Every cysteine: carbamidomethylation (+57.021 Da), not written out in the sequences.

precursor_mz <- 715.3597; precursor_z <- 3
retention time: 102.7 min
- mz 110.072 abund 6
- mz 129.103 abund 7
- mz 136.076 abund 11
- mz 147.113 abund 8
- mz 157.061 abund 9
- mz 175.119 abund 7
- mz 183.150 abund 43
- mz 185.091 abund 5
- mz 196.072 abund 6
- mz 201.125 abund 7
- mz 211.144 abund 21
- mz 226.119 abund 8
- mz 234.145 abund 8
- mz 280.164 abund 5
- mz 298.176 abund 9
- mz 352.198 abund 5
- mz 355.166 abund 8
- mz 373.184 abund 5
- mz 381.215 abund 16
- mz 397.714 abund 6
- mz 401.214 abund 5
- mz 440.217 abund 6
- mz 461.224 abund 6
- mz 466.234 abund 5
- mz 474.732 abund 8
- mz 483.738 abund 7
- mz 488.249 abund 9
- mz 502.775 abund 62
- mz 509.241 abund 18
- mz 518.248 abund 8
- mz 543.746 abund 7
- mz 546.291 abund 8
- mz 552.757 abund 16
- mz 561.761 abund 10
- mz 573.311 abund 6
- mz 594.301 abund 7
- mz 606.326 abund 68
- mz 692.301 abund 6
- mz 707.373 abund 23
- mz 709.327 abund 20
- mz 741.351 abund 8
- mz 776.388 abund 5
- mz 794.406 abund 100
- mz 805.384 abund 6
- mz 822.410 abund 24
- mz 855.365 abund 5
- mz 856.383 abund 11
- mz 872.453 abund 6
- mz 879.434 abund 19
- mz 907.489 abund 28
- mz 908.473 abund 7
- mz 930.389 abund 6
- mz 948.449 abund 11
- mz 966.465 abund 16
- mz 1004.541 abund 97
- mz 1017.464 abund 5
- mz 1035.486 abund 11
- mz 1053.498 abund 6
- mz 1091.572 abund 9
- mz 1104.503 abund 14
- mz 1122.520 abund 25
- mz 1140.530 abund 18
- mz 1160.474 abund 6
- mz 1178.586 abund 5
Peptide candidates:
1. LTHNQDLGSSSPISTPQFSK | firm
Modified residues: none; Elemental formula: C92H146N26O33; Share of listed intensity explained: 80%; Backbone bonds with an ion: 15 of 19; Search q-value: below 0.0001; Source protein: Isoform 10 of Sorbin and SH3 domain-containing protein 2 (SORBS2, O94875-10); Protein positions: 68-87; Organism: Homo sapiens; Precursor neutral mass: 2143.057 Da; Order not shown by the fragments: L1-H3, N4-Q5, P16-Q17
Peak annotations:
immonium H: 110.07
y1-H2O: 129.10
y1: 147.11
PI-CO internal: 183.15
SP internal: 185.09
IS internal: 201.13
PI internal: 211.14
PQ internal: 226.12
y2: 234.15
SPI-H2O internal: 280.16
SPI internal: 298.18
b3: 352.20
b6++: 355.17
y3: 381.22
b8++: 440.22
b9-H2O++: 474.73
b9++: 483.74
y9++: 502.78
b10-H2O++: 518.25
y10++: 546.29
b11-H2O++: 561.76
b5: 594.30
y5: 606.33
b6-NH3: 692.30
y6: 707.37
b6: 709.33
y7-H2O: 776.39
y7: 794.41
b7-NH3: 805.38
b7: 822.41
b8: 879.43
y8: 907.49
b9-H2O: 948.45
b9: 966.47
y9: 1004.54
b10-H2O: 1035.49
b10: 1053.50
y10: 1091.57
b11-H2O: 1122.52
b11: 1140.53

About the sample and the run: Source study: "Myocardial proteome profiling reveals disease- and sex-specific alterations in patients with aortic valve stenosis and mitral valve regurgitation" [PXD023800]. Sample origin: Homo sapiens. The sample: run type: pooled QC; method: Q Exactive HF-X, label-free data-dependent acquisition, unfractionated. The peptides result from digestion with trypsin. Precursor fragmentation: HCD.